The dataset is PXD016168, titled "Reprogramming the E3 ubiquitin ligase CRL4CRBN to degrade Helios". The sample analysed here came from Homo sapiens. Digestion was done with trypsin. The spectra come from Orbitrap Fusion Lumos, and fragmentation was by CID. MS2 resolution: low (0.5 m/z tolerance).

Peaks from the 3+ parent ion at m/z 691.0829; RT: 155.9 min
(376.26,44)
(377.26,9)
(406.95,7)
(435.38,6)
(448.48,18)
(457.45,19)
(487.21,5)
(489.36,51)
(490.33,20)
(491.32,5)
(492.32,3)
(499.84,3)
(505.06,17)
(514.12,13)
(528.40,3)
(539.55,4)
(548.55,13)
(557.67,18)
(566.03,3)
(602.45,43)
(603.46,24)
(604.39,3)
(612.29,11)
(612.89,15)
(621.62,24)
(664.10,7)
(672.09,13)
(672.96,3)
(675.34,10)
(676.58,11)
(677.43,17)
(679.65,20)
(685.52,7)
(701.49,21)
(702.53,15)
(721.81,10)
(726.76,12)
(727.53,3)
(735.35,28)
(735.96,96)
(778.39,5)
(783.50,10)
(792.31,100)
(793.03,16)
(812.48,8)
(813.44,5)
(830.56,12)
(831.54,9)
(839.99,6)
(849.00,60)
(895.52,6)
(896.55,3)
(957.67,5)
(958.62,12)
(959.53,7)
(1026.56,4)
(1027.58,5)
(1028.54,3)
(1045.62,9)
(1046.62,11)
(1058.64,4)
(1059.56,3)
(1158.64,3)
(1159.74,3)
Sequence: [TMT6plex]-NLAFHTLSQEVLLK[TMT6plex]
Probability correct: 99%
Runners-up: n/a
PTMs: a TMT 6/10/11-plex tag on the N-terminus and a TMT 6/10/11-plex tag on K14
Theoretical neutral mass: 2070.2243 Da
Error: +1.2 ppm
Share of listed intensity explained: 49%
Bonds covered: 11 of 13
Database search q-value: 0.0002
Source protein: Armadillo-like helical domain-containing protein 3 (ARMH3, Q5T2E6)
Location: 670-683
Measured neutral mass: 2070.227 Da
Assignments: 376.26: y_1; 377.26: y_1 iso1; 457.45: b_6^2; 489.36: y_2; 490.33: y_2 iso1; 528.40: b_3; 548.55: b_8-H2O^2; 557.67: b_8^2; 602.45: y_3; 621.62: b_9^2 or y_9-H2O^2; 675.34: b_4; 701.49: y_4; 735.35: b_11^2; 792.31: b_12^2; 812.48: b_5; 813.44: b_5 iso1; 830.56: y_5; 895.52: b_6-H2O; 958.62: y_6; 959.53: y_6 iso1; 1026.56: b_7; 1045.62: y_7; 1158.64: y_8